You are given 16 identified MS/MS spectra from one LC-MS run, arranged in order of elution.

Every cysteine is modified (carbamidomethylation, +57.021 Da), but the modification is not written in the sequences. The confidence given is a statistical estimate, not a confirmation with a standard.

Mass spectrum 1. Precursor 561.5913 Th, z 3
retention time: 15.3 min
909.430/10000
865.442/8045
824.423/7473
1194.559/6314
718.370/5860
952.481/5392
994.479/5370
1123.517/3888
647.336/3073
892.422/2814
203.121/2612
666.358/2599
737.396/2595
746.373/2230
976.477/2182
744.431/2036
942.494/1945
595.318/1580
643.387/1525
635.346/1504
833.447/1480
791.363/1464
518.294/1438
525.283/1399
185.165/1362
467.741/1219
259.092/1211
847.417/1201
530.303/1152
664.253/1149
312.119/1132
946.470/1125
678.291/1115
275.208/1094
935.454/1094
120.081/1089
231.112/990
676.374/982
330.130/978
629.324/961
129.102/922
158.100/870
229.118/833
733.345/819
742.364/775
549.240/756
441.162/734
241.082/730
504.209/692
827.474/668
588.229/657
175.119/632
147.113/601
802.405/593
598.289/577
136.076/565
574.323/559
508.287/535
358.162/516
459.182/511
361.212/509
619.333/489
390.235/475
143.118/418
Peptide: MVEEAEEFAEQDKK, near certain
Matched intensity: 40%; Bond coverage: 11 of 13; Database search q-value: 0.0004
Ions assigned: 147.113 is y1 | 275.208 is y2 | 390.235 is y3 | 518.294 is y4 | 647.336 is y5 | 718.370 is y6 | 865.442 is y7 | 994.479 is y8 | 1123.517 is y9 | 1194.559 is y10 | 231.112 is b2 | 129.102 is y1-H2O | 629.324 is y5-H2O | 976.477 is y8-H2O | 203.121 is a2 | 312.119 is internal-EEA-H2O | 330.130 is internal-EEA | 358.162 is internal-VEE | 120.081 is Imm-F

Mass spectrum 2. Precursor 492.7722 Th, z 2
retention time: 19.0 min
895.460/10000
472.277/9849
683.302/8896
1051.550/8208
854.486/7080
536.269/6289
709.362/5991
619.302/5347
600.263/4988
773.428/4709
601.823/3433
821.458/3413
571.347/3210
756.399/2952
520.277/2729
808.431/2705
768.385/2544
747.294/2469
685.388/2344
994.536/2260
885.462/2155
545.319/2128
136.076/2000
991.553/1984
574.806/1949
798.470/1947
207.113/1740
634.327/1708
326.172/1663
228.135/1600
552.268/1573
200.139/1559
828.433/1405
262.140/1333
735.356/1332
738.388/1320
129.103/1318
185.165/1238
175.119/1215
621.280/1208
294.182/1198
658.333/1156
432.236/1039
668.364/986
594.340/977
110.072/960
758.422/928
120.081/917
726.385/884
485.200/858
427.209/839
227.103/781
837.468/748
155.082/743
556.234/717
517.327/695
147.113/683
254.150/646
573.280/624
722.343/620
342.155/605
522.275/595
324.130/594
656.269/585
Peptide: ADLNVPLDK, very likely
Matched intensity: 14%; Bond coverage: 6 of 8; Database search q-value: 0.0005
Ions assigned: 147.113 is y1 | 262.140 is y2 | 472.277 is y4 | 571.347 is y5 | 685.388 is y6 | 798.470 is y7 | 129.103 is y1-H2O | 668.364 is y6-NH3

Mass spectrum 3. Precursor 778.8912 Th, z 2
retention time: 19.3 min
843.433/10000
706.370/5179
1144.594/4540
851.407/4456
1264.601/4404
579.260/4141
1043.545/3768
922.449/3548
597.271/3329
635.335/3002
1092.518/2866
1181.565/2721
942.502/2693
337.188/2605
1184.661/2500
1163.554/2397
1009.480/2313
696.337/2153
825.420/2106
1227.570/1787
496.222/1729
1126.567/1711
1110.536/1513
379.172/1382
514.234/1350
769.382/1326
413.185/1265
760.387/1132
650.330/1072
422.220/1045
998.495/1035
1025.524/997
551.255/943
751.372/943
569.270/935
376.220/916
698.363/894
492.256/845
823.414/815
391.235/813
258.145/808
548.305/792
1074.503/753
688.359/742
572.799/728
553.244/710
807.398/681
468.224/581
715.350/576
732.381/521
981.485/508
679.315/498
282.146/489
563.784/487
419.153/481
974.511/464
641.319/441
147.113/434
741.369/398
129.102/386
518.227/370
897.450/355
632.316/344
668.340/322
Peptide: (pyro)-QGLMTTVHASTATQK, near certain
Matched intensity: 69%; Bond coverage: 11 of 14; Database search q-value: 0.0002
Ions assigned: 147.113 is y1 | 376.220 is y3 | 548.305 is y5 | 635.335 is y6 | 706.370 is y7 | 843.433 is y8 | 422.220 is y8 2+ | 942.502 is y9 | 1043.545 is y10 | 1144.594 is y11 | 572.799 is y11 2+ | 282.146 is b3 | 413.185 is b4 | 514.234 is b5 | 851.407 is b8 | 922.449 is b9 | 1009.480 is b10 | 1110.536 is b11 | 1181.565 is b12 | 129.102 is y1-H2O | 258.145 is y2-NH3 | 688.359 is y7-H2O | 825.420 is y8-H2O | 496.222 is b5-H2O | 597.271 is b6-H2O | 696.337 is b7-H2O | 1092.518 is b11-H2O | 1163.554 is b12-H2O | 1264.601 is b13-H2O | 823.414 is a8 | 981.485 is a10

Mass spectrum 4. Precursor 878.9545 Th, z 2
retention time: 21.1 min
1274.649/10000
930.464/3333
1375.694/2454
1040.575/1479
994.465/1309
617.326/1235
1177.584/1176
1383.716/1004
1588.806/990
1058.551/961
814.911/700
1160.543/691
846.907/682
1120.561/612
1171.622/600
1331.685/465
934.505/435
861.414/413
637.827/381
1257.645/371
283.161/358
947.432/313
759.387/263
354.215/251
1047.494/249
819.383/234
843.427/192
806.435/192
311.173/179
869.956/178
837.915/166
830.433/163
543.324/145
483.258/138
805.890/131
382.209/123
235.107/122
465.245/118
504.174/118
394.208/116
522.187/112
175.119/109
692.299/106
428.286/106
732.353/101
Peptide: APGGVTPGGEQYNAAVLR, very likely
Matched intensity: 53%; Bond coverage: 8 of 17; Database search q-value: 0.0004
Ions assigned: 175.119 is y1 | 934.505 is y8 | 1120.561 is y10 | 1177.584 is y11 | 1274.649 is y12 | 637.827 is y12 2+ | 1375.694 is y13 | 1588.806 is y16 | 843.427 is y17 2+ | 382.209 is b5 | 483.258 is b6 | 1257.645 is y12-NH3 | 465.245 is b6-H2O | 354.215 is a5 | 869.956 is prec-H2O 2+ | 311.173 is internal-PGGV

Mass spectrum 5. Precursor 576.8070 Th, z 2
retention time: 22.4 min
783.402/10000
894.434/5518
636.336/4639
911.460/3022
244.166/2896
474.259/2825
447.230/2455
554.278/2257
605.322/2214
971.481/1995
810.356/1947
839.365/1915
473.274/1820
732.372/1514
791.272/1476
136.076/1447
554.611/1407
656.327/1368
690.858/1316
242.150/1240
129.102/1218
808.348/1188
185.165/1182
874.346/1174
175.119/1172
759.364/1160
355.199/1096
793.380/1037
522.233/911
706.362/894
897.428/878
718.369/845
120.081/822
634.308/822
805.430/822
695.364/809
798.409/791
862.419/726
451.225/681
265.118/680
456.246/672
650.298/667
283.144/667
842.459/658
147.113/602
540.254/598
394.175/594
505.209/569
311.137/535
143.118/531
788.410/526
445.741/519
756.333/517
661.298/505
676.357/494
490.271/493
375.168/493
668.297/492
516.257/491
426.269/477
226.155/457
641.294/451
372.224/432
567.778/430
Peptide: AGLQFYTQPK, near certain
Matched intensity: 47%; Bond coverage: 7 of 9; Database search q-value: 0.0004
Ions assigned: 147.113 is y1 | 244.166 is y2 | 372.224 is y3 | 473.274 is y4 | 636.336 is y5 | 783.402 is y6 | 911.460 is y7 | 242.150 is b3 | 129.102 is y1-H2O | 226.155 is y2-H2O | 355.199 is y3-NH3 | 456.246 is y4-NH3 | 894.434 is y7-NH3 | 447.230 is y7-H2O 2+ | 265.118 is internal-YT | 283.144 is internal-FY-CO | 311.137 is internal-FY | 120.081 is Imm-F | 136.076 is Imm-Y

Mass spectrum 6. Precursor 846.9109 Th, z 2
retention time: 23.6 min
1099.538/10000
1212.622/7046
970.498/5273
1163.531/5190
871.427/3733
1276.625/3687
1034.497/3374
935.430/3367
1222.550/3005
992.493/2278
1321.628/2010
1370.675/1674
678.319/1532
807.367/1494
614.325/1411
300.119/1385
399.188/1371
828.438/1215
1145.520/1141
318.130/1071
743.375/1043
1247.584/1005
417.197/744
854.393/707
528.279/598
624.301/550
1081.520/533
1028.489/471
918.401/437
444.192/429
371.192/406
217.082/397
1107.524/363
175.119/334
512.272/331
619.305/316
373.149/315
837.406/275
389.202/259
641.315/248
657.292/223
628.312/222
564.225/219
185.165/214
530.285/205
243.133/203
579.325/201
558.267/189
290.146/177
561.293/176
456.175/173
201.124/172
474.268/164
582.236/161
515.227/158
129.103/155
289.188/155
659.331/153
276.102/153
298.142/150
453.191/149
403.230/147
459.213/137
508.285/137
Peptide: TDTVIEVQEGM(ox)ALDR, near certain
Matched intensity: 73%; Bond coverage: 12 of 14; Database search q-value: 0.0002
Ions assigned: 175.119 is y1 | 290.146 is y2 | 403.230 is y3 | 474.268 is y4 | 678.319 is y6 | 807.367 is y7 | 935.430 is y8 | 1034.497 is y9 | 1163.531 is y10 | 1276.625 is y11 | 217.082 is b2 | 318.130 is b3 | 417.197 is b4 | 530.285 is b5 | 659.331 is b6 | 614.325 is y6-CH4SO | 871.427 is y8-CH4SO | 918.401 is y8-NH3 | 459.213 is y8-H2O 2+ | 970.498 is y9-CH4SO | 1099.538 is y10-CH4SO | 1145.520 is y10-H2O | 1212.622 is y11-CH4SO | 300.119 is b3-H2O | 399.188 is b4-H2O | 512.272 is b5-H2O | 641.315 is b6-H2O | 389.202 is a4 | 276.102 is internal-GM(ox)A

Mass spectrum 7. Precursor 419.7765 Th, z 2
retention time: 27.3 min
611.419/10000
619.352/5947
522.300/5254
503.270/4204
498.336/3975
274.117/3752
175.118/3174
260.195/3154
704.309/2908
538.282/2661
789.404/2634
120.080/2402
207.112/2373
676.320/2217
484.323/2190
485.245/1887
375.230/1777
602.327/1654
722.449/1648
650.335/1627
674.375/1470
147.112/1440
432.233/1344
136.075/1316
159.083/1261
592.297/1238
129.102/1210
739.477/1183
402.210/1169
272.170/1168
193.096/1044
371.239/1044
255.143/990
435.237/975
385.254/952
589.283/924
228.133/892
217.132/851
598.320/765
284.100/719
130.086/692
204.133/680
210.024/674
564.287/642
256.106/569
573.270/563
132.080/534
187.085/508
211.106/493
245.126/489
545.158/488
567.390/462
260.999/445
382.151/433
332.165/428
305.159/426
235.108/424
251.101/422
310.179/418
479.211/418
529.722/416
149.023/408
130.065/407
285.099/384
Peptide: VQLLIPR, near certain
Matched intensity: 25%; Bond coverage: 6 of 6; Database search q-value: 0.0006
Ions assigned: 175.118 is y1 | 272.170 is y2 | 385.254 is y3 | 498.336 is y4 | 611.419 is y5 | 739.477 is y6 | 228.133 is b2 | 255.143 is y2-NH3 | 722.449 is y6-NH3 | 211.106 is b2-NH3

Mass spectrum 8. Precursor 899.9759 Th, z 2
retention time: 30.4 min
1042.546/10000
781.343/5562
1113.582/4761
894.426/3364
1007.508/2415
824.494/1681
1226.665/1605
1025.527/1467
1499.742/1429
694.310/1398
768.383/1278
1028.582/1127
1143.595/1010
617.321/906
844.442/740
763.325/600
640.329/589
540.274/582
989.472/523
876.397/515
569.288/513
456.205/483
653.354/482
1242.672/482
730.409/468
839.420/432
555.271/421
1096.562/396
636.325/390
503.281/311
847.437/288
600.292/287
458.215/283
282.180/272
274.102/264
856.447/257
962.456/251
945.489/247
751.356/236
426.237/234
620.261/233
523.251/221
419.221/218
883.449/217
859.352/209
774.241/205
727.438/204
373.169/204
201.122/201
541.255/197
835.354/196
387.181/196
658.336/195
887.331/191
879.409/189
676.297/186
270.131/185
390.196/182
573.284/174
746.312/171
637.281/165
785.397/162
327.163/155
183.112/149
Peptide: VTVSGELAPTNLNLDQK, near certain
Matched intensity: 45%; Bond coverage: 10 of 16; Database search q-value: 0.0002
Ions assigned: 390.196 is y3 | 503.281 is y4 | 617.321 is y5 | 730.409 is y6 | 844.442 is y7 | 945.489 is y8 | 1042.546 is y9 | 1113.582 is y10 | 1226.665 is y11 | 201.122 is b2 | 573.284 is b6 | 373.169 is y3-NH3 | 600.292 is y5-NH3 | 1025.527 is y9-NH3 | 1096.562 is y10-NH3 | 183.112 is b2-H2O | 282.180 is b3-H2O | 555.271 is b6-H2O | 274.102 is internal-SGE | 540.274 is internal-PTNLN | 653.354 is internal-PTNLNL

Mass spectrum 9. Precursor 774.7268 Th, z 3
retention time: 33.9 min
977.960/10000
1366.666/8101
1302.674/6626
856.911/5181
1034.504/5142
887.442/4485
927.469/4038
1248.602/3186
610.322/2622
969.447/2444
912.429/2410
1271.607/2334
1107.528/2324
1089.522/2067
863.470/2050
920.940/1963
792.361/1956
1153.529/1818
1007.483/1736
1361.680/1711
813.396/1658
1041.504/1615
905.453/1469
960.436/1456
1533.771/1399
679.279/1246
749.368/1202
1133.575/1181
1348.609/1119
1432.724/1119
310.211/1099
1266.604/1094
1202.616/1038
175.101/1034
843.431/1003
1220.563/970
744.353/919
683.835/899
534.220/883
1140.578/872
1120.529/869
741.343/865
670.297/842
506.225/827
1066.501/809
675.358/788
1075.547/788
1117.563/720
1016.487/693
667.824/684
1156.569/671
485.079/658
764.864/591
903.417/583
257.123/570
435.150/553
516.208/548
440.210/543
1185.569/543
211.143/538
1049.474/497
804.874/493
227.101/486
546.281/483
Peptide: M(ox)TEGVPLVIPEVNPQAM(ox)SHIK, very likely
Matched intensity: 28%; Bond coverage: 8 of 20; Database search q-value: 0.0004
Ions assigned: 927.469 is y8 | 1041.504 is y9 | 1140.578 is y10 | 1366.666 is y12 | 683.835 is y12 2+ | 435.150 is b4 | 534.220 is b5 | 744.353 is b7 | 843.431 is b8 | 813.396 is y7-NH3 | 863.470 is y8-CH4SO | 1302.674 is y12-CH4SO | 516.208 is b5-H2O | 506.225 is a5

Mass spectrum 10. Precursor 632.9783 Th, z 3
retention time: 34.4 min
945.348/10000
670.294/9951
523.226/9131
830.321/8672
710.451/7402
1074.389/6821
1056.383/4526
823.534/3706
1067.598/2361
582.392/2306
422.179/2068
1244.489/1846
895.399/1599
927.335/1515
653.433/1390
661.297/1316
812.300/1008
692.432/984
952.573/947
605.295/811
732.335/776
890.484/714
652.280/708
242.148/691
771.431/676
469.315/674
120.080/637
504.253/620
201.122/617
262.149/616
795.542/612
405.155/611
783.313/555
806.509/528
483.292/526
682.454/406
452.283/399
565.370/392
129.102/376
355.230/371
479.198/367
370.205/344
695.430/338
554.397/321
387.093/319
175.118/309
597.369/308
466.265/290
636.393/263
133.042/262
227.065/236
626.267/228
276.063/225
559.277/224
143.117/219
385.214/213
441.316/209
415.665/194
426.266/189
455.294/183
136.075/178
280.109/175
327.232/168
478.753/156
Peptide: KVLQLAGIEDCFTCSR, near certain
Matched intensity: 84%; Bond coverage: 11 of 15; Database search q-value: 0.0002
Ions assigned: 175.118 is y1 | 262.149 is y2 | 422.179 is y3 | 523.226 is y4 | 670.294 is y5 | 830.321 is y6 | 415.665 is y6 2+ | 945.348 is y7 | 1074.389 is y8 | 1244.489 is y10 | 582.392 is b5 | 653.433 is b6 | 710.451 is b7 | 823.534 is b8 | 952.573 is b9 | 1067.598 is b10 | 405.155 is y3-NH3 | 652.280 is y5-H2O | 927.335 is y7-H2O | 1056.383 is y8-H2O | 452.283 is b4-NH3 | 565.370 is b5-NH3 | 806.509 is b8-NH3 | 554.397 is a5 | 682.454 is a7 | 795.542 is a8 | 242.148 is internal-LQ | 276.063 is internal-DC | 355.230 is internal-LQL | 370.205 is internal-QLAG | 426.266 is internal-LQLA | 120.080 is Imm-F | 133.042 is Imm-C(cam)

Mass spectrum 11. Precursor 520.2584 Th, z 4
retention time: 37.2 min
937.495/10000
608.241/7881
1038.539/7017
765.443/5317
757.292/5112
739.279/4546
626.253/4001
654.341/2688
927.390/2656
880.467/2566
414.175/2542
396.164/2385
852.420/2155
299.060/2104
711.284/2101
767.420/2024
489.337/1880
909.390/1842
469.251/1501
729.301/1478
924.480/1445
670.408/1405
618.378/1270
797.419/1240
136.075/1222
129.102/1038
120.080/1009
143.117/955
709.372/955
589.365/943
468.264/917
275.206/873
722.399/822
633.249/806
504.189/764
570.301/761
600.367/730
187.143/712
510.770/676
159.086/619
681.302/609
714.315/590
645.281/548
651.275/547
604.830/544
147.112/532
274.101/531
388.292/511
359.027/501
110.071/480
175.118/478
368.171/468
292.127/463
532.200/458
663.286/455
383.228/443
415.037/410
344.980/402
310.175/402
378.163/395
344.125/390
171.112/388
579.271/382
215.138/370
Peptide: EFHPDMIGLTGDFETIKK, near certain
Matched intensity: 71%; Bond coverage: 14 of 17; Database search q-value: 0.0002
Ions assigned: 147.112 is y1 | 275.206 is y2 | 388.292 is y3 | 489.337 is y4 | 618.378 is y5 | 765.443 is y6 | 383.228 is y6 2+ | 880.467 is y7 | 937.495 is y8 | 469.251 is y8 2+ | 1038.539 is y9 | 604.830 is y11 2+ | 414.175 is b3 | 626.253 is b5 | 757.292 is b6 | 927.390 is b8 | 129.102 is y1-H2O | 600.367 is y5-H2O | 510.770 is y9-H2O 2+ | 396.164 is b3-H2O | 608.241 is b5-H2O | 739.279 is b6-H2O | 909.390 is b8-H2O | 729.301 is a6 | 143.117 is internal-IG-CO | 171.112 is internal-IG | 187.143 is internal-LT-CO | 215.138 is internal-LT | 274.101 is internal-TGD | 344.125 is internal-PDM | 378.163 is internal-FET | 110.071 is Imm-H | 120.080 is Imm-F

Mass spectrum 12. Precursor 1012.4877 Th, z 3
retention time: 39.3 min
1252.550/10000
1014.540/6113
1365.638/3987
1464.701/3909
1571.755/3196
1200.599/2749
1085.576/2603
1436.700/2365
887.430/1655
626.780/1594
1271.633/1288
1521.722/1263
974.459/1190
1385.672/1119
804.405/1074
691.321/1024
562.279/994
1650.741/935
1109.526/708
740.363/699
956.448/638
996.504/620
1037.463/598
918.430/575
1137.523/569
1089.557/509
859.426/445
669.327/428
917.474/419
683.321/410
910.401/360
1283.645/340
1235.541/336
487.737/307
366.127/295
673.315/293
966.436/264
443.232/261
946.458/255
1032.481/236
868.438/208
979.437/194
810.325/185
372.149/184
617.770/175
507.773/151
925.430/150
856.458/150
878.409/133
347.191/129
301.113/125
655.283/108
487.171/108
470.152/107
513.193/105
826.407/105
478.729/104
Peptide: SQARPEAFSYDLVGENADAPLLESQAEK, near certain
Matched intensity: 89%; Bond coverage: 19 of 27; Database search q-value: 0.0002
Ions assigned: 347.191 is y3 | 562.279 is y5 | 691.321 is y6 | 804.405 is y7 | 1014.540 is y9 | 507.773 is y9 2+ | 1085.576 is y10 | 1200.599 is y11 | 1271.633 is y12 | 1385.672 is y13 | 1571.755 is y15 | 443.232 is b4 | 669.327 is b6 | 740.363 is b7 | 887.430 is b8 | 974.459 is b9 | 487.737 is b9 2+ | 1137.523 is b10 | 1252.550 is b11 | 626.780 is b11 2+ | 1365.638 is b12 | 683.321 is b12 2+ | 1464.701 is b13 | 1521.722 is b14 | 918.430 is b17 2+ | 673.315 is y6-H2O | 956.448 is b9-H2O | 478.729 is b9-H2O 2+ | 617.770 is b11-H2O 2+ | 1109.526 is a10 | 1436.700 is a13 | 301.113 is internal-GEN | 366.127 is internal-SYD | 372.149 is internal-GENA | 513.193 is internal-FSYD

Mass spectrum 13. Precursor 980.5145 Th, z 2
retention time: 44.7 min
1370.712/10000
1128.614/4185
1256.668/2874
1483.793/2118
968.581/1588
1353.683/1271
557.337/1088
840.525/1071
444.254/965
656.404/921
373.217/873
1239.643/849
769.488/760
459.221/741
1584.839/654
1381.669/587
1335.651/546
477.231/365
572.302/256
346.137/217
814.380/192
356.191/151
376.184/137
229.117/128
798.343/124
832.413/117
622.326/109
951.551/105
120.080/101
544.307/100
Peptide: LDFTINQCQALVLAPTR, near certain
Matched intensity: 94%; Bond coverage: 13 of 16; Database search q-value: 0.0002
Ions assigned: 373.217 is y3 | 444.254 is y4 | 557.337 is y5 | 656.404 is y6 | 769.488 is y7 | 840.525 is y8 | 968.581 is y9 | 1128.614 is y10 | 1256.668 is y11 | 1370.712 is y12 | 1483.793 is y13 | 1584.839 is y14 | 229.117 is b2 | 376.184 is b3 | 477.231 is b4 | 832.413 is b7 | 356.191 is y3-NH3 | 951.551 is y9-NH3 | 1239.643 is y11-NH3 | 1353.683 is y12-NH3 | 459.221 is b4-H2O | 572.302 is b5-H2O | 120.080 is Imm-F

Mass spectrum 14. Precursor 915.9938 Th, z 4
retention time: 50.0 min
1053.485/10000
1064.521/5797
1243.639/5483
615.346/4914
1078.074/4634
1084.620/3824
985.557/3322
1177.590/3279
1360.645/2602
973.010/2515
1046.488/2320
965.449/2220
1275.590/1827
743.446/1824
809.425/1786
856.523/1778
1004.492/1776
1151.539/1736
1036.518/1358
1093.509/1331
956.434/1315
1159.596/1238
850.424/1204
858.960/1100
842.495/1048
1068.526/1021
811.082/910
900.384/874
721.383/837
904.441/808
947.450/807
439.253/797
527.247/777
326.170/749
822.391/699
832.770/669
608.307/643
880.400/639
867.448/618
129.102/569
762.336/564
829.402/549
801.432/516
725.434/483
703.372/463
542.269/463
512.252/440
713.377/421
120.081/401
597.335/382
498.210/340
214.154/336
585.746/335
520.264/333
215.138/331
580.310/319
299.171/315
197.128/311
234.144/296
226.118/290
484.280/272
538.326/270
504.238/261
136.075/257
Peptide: ELLDHLEDVLSNKPVEIVGGSQGFVEIKPQGVSK, very likely
Matched intensity: 60%; Bond coverage: 15 of 33; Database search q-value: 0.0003
Ions assigned: 234.144 is y2 | 615.346 is y6 | 743.446 is y7 | 856.523 is y8 | 985.557 is y9 | 1084.620 is y10 | 809.425 is y16 2+ | 858.960 is y17 2+ | 1078.074 is y21 2+ | 608.307 is b5 | 721.383 is b6 | 850.424 is b7 | 965.449 is b8 | 1064.521 is b9 | 1177.590 is b10 | 973.010 is b17 2+ | 129.102 is y1-H2O | 597.335 is y6-H2O | 299.171 is y6-H2O 2+ | 725.434 is y7-H2O | 484.280 is y9-H2O 2+ | 703.372 is b6-H2O | 947.450 is b8-H2O | 1046.488 is b9-H2O | 1159.596 is b10-H2O | 580.310 is b10-H2O 2+ | 1360.645 is b12-H2O | 215.138 is a2 | 1036.518 is a9 | 197.128 is internal-PV | 226.118 is internal-PQ | 326.170 is internal-PVE | 439.253 is internal-PVEI | 120.081 is Imm-F

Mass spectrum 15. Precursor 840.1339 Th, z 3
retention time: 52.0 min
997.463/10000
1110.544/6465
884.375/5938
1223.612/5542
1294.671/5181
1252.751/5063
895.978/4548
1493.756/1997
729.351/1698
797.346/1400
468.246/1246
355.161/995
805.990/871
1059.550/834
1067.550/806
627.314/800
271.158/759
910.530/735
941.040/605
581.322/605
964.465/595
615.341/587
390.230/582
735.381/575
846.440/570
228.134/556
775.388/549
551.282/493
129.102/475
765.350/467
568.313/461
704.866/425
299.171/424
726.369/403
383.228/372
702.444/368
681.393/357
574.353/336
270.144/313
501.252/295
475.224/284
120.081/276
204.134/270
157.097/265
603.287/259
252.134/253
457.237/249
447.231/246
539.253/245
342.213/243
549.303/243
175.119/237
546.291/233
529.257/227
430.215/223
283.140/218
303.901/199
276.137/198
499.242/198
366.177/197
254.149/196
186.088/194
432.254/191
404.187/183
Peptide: GVAAAGFGAAAFM(ox)KPLLQNLALSVGK, very likely
Matched intensity: 12%; Bond coverage: 7 of 25; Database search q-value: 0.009
Ions assigned: 204.134 is y2 | 390.230 is y4 | 574.353 is y6 | 1252.751 is y12 | 157.097 is b2 | 228.134 is b3 | 299.171 is b4 | 129.102 is a2 | 120.081 is Imm-F
Probable co-eluting peptide: ANPTALLLSSCMMLR/2 at m/z 839.43, with 175.119 is y1 | 186.088 is b2 | 283.140 is b3 | 681.393 is b7 | 797.346 is y6 | 884.375 is y7 | 997.463 is y8 | 1110.544 is y9 | 1294.671 is y11

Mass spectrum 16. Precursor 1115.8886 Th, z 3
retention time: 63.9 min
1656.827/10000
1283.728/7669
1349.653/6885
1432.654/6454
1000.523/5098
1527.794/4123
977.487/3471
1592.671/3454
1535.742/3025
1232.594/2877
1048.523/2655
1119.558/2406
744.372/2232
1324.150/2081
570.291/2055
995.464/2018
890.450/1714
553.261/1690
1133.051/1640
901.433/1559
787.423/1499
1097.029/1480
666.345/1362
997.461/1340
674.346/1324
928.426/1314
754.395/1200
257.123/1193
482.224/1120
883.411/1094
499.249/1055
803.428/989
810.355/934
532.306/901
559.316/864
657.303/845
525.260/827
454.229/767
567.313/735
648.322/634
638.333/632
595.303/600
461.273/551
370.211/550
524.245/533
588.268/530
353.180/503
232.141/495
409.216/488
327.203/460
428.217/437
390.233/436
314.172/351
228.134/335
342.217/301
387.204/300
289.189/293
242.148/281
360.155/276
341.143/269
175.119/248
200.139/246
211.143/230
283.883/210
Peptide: AANLEALAESLAIDYHQSVETAASSAEAAATAAK, very likely
Matched intensity: 37%; Bond coverage: 16 of 33; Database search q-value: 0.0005
Ions assigned: 289.189 is y3 | 390.233 is y4 | 461.273 is y5 | 532.306 is y6 | 803.428 is y9 | 890.450 is y10 | 977.487 is y11 | 1048.523 is y12 | 1119.558 is y13 | 1349.653 is y15 | 1535.742 is y17 | 257.123 is b3 | 370.211 is b4 | 499.249 is b5 | 570.291 is b6 | 754.395 is b8 | 200.139 is y2-H2O | 353.180 is b4-NH3 | 482.224 is b5-NH3 | 553.261 is b6-NH3 | 666.345 is b7-NH3 | 1527.794 is b15-H2O | 314.172 is internal-LEA

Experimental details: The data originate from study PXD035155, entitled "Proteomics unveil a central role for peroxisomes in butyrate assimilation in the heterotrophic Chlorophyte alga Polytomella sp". This sample is of Polytomella sp. SAG 198.80 origin. Digestion protease: trypsin. The peptides were measured on Q Exactive HF.